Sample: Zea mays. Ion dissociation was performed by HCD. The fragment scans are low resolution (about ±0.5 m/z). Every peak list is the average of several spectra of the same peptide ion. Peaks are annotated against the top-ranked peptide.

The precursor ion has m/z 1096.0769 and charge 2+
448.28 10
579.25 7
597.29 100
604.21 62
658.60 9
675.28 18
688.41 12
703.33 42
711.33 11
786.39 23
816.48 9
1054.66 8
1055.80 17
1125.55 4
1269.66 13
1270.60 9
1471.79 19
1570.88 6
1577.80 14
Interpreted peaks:
597.29  y6+
604.21  b6-NH3+
703.33  b7-NH3+
786.39  y17++
1471.79  y16+
1577.80  b17-NH3+
1269.66  y14+
1270.60  y14+ iso1
1054.66  y11+
579.25  y6-H2O+
1570.88  y17+
1125.55  y12+
What it could be: {"QHVGAQVTTGSASSVALPAPGQK": "strong"}
Monoisotopic mass: 2190.1393 Da
Share of listed intensity explained: 78%
Backbone bonds with an ion: 6 of 22